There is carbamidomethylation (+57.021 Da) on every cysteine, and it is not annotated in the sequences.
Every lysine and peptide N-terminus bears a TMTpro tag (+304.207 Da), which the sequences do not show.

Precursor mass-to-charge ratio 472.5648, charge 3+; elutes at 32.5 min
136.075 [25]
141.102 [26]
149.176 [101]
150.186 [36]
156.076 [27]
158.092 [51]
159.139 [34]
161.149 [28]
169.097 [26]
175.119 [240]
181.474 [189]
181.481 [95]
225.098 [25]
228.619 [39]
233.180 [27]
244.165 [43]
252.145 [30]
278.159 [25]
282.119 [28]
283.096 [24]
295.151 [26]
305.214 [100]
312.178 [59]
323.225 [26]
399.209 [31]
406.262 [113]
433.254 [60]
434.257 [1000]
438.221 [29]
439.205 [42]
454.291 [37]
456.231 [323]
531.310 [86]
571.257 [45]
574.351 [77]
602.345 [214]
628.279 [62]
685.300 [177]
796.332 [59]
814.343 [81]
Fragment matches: y1 at 175.119, y2 at 312.178, y3 at 399.209, y4 at 456.231, y4 2+ at 228.619, y5 at 571.257, y6 at 628.279, y7 at 685.300, y8 at 814.343, b1 at 434.257, b2 at 531.310, b3 at 602.345, y1-NH3 at 158.092, y2-NH3 at 295.151, y4-H2O at 438.221, y4-NH3 at 439.205, y8-H2O at 796.332, a1 at 406.262, a3 at 574.351, int. PA-CO at 141.102, int. PA at 169.097, int. SH at 225.098, int. GSH at 282.119, intact tag at 305.214
Peptide: EPAEGGDGSHR, high, 99%
Modified residues: only the fixed ones
Calculated monoisotopic mass: 1414.6762 Da
Explained intensity: 79%
Backbone bonds with an ion: 10 of 10
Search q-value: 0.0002
From protein: Synaptic vesicle membrane protein VAT-1 homolog-like (Vat1l, Q80TB8)
Residues: 23-33
Species: Mus musculus
Observed mass: 1414.673 Da
Order taken from the database: none

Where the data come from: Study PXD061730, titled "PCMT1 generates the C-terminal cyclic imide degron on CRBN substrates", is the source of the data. Species listed for the study: Homo sapiens and Mus musculus. Sample conditions: run type: fraction series; material: hippocampus; tmt channels: wild type and Crbn knockout mice (4 each); fraction: 10. The peptides result from digestion with trypsin. Fragmentation: HCD; instrument: Orbitrap Eclipse.